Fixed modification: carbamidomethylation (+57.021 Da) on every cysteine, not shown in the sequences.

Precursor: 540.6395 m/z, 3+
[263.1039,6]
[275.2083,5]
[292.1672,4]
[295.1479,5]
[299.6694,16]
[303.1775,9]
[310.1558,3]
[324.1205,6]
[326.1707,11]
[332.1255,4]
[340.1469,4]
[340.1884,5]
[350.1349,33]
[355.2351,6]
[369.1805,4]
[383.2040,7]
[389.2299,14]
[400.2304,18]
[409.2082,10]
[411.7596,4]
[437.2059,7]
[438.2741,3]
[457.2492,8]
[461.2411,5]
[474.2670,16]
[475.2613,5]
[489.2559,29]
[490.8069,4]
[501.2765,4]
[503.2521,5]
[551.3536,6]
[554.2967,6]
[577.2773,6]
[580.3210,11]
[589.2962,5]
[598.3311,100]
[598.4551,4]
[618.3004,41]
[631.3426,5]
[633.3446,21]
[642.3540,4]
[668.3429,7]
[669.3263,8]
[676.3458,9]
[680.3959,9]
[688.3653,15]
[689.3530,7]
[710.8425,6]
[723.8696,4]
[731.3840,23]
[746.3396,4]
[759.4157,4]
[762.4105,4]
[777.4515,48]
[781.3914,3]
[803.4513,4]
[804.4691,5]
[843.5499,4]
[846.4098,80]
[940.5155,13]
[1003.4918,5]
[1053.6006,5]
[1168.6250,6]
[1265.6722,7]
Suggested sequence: ILQPDLYPELYKK (confidence 99%)
Theoretical neutral mass: 1618.8970 Da
Explained intensity: 24%
Bond coverage: 9 of 12
Precursor neutral mass: 1618.897 Da
Peaks accounted for: y2 275.2083, int. PDL 326.1707, int. PEL 340.1884, b3 355.2351, y6++ 389.2299, y3 438.2741, int. LYPE 503.2521, y4 551.3536, int. PELYK 631.3426, y10++ 633.3446, b6 680.3959, y11-H2O++ 688.3653, y6 777.4515, b8 940.5155, y8 1053.6006, y9 1168.6250, y10 1265.6722

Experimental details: This sample is of Myxococcus xanthus origin. The digest was prepared with trypsin. The fragmentation method was HCD, and the measurements were made on Orbitrap Exploris 480.